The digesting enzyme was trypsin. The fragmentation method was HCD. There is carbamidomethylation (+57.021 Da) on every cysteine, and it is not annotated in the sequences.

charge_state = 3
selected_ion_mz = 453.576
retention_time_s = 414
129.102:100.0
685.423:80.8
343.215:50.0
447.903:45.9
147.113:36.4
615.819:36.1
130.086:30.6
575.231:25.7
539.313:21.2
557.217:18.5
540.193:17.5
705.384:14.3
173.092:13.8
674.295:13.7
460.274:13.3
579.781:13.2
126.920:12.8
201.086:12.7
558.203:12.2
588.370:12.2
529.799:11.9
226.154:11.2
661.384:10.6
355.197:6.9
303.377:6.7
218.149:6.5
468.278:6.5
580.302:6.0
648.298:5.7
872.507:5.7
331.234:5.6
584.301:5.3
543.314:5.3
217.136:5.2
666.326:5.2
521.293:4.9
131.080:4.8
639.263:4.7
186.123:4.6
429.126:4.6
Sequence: KDDESVPKEIAK
Conf.: 0.99
Modifications: none
Elemental formula: C58H99N15O22
Calculated monoisotopic mass: 1357.7089 Da
Explained intensity: 72%
Backbone bonds with an ion: 8 of 11
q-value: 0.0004
Observed mass: 1357.706 Da
Order not shown by the fragments: D2-S5
Matched peaks: y(1) 147.113, y(2) 218.149, y(3) 331.234, y(4) 460.274, y(5) 588.370, y(6) 685.423, y(6)++ 343.215, y(11)++ 615.819, b(5) 575.231, b(6) 674.295, y(1)-H2O 129.102, y(1)-NH3 130.086, b(5)-H2O 557.217, b(5)-NH3 558.203, precursor-NH3+++ 447.903, internal PK 226.154, internal PKE 355.197, internal PKEI 468.278